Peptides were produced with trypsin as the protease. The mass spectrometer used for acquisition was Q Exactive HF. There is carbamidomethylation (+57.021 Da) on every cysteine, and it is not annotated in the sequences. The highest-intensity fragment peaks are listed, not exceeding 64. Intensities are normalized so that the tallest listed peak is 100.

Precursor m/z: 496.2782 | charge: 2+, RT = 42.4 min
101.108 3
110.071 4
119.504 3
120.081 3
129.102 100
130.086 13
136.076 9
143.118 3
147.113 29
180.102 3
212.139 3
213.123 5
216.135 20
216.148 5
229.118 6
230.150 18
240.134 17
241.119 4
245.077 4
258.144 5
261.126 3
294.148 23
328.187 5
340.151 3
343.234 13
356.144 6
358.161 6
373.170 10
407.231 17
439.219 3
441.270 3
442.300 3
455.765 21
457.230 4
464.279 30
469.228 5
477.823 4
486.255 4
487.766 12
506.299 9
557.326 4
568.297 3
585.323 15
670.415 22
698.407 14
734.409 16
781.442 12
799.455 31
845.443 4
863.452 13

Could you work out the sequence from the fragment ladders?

The precursor is at m/z 496.2782, its charge is 2+, and its neutral mass is 990.542 Da.

We read the y series from the C-terminus, starting from water plus a proton (19.018):
y1 147.113: +128.095 = K
y2 294.148: +147.035 = M(+15.99)
y3 407.231: +113.083 = L/I
y4 506.299: +99.068 = V
y6 734.409: +228.110 = a gap that may be D + L/I, or E + V, or M + P (this step gives no order)
y7 863.452: +129.043 = E
Last y ion to MH+: 128.10 = K

b ions read from the N-terminal end; the starting point is a proton (1.007):
b2 258.144: +257.137 = a gap that may be E + K, or R + T (this step gives no order)
b3 373.170: +115.026 = D
b4 486.255: +113.085 = L/I
b5 585.323: +99.068 = V
b6 698.407: +113.084 = L/I
b7 845.443: +147.036 = M(+15.99)
Last b ion to whole peptide (MH+, less water): 128.10 = K

The match is the peptide KEDIVLM(+15.99)K. Its calculated mass is 990.542 Da. The masses do not tell L from I, so that choice is not read from the ladders.

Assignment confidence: 0.99
Annotation:
147.11 y1
294.15 y2
407.23 y3
506.30 y4
734.41 y6
863.45 y7
258.14 b2
373.17 b3
486.26 b4
585.32 b5
698.41 b6
845.44 b7
129.10 y1-H2O
130.09 y1-NH3
343.23 y3-CH4SO
442.30 y4-CH4SO
799.46 y7-CH4SO
240.13 b2-H2O
241.12 b2-NH3
356.14 b3-NH3
469.23 b4-NH3
568.30 b5-NH3
781.44 b7-CH4SO
101.11 a1
230.15 a2
557.33 a5
670.42 a6
464.28 prec-CH4SO^2
487.77 prec-NH3^2
229.12 int DI
245.08 int ED
261.13 int LM(+15.99)
328.19 int DIV
340.15 int EDI-H2O
358.16 int EDI
441.27 int DIVL
457.23 int EDIV